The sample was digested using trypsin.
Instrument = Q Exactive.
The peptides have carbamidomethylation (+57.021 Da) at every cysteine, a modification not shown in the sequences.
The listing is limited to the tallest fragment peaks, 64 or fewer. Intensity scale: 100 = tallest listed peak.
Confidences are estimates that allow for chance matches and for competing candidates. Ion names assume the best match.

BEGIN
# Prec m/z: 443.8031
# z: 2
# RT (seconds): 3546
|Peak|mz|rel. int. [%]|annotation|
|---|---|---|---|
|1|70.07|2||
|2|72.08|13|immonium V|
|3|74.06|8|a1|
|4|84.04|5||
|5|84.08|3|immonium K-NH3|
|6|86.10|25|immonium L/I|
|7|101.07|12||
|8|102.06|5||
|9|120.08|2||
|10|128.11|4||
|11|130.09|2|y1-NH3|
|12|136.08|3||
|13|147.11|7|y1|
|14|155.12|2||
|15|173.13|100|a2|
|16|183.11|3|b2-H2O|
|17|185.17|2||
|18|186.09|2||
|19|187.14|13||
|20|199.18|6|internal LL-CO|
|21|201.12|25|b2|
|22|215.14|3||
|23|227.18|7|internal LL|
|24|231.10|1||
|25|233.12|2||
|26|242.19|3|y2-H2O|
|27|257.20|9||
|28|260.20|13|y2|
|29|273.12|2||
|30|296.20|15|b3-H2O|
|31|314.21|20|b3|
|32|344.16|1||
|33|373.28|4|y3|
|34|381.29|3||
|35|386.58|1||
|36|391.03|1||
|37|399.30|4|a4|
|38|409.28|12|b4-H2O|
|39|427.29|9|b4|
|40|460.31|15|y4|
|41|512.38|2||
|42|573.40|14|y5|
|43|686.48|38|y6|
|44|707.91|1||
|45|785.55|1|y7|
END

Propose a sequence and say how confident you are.
TVLLSLLK
Assignment confidence: confident, 99%

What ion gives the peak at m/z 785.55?
Ion: y7. m/z: 785.55. Corresponds to the last 7 residues (VLLSLLK), charge 1+.

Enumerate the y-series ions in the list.
y1, y2, y3, y4, y5, y6 and y7.

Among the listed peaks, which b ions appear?
b2, b3 and b4.

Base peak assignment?
The ion observed at m/z 173.13 is a2. It represents the first 2 residues (TV), charge 1+, minus CO.